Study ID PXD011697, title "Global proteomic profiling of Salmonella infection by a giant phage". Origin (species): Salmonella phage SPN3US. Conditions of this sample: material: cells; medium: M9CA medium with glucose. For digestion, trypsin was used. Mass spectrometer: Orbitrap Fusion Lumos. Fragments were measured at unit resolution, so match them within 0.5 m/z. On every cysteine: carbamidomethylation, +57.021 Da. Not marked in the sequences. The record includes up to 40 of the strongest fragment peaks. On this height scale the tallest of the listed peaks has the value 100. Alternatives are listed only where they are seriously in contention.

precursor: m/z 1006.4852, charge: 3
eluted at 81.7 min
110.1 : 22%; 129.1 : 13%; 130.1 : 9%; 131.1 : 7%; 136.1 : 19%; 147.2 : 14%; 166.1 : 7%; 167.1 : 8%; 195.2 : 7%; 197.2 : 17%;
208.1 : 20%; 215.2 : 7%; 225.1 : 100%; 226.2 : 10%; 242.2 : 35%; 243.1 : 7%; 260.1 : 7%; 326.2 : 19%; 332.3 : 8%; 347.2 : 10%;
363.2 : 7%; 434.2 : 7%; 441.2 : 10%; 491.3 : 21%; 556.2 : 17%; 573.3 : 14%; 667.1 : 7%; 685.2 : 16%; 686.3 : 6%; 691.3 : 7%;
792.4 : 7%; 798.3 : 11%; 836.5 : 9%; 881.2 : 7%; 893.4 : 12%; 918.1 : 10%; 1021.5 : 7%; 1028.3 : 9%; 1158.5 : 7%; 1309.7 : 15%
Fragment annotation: y1 +K at 147.2; y2 +L at 260.1; y3 +S at 347.2; y4 +S at 434.2; y5 +G at 491.3; y7 +SI at 691.3; y8 +T at 792.4; y9 +T at 893.4; y10 +Q at 1021.5; b2 +SH at 225.1; b3 +T at 326.2; b4 +D at 441.2; b5 +D at 556.2; b6 +E at 685.2; b7 +L at 798.3; b9 +TE at 1028.3; y1-H2O at 129.1; y2-H2O at 242.2; b2-NH3 at 208.1; b6-H2O at 667.1; a2 at 197.2; imm. H at 110.1; imm. Y at 136.1; b6 isotope at 686.3
Proposed sequence: SHTDDELTEYLQQLGEHQTTSIGSSLK
Match probability: 99%
Modifications: none; Elemental formula: C127H201N35O50; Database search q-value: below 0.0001; Precursor neutral mass: 3016.434 Da; Residues the ladder does not order: S1-H2, T8-E9, Y10-H17, S21-I22